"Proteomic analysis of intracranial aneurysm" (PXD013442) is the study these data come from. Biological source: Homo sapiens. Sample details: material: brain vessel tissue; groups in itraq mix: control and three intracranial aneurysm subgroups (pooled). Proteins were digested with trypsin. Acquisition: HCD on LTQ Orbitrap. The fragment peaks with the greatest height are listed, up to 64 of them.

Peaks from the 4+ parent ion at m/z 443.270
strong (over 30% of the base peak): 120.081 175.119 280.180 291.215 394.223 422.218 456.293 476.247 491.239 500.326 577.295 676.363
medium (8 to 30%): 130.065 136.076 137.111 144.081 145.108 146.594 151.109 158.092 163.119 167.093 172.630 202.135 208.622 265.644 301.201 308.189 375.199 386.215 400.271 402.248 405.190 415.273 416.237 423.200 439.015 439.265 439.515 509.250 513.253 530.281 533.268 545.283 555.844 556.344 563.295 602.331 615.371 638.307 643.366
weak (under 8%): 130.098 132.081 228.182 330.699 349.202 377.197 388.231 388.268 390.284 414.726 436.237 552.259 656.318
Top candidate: (+144.10)-RDNIQGITK(+144.10)PAIR, very high
Modifications: an iTRAQ 4-plex tag on the N-terminus and an iTRAQ 4-plex tag on K9 | Species: Homo sapiens | Peptide ends: one end was not made by the enzyme
Annotation: 145.108 is cleaved tag | 151.109 is b_1²⁺ | 158.092 is y_1-NH3 | 175.119 is y_1 | 208.622 is b_2²⁺ | 265.644 is b_3²⁺ | 386.215 is b_5²⁺ | 414.726 is b_6²⁺ | 415.273 is y_6²⁺ | 416.237 is b_2 | 439.015 is p-NH3⁴⁺ | 439.265 is y_4-NH3 | 456.293 is y_4 | 500.326 is y_8²⁺ | 513.253 is b_3-NH3 | 530.281 is b_3 | 555.844 is y_9-NH3²⁺ | 556.344 is y_9-NH3²⁺ isotope | 615.371 is a_4 | 643.366 is b_4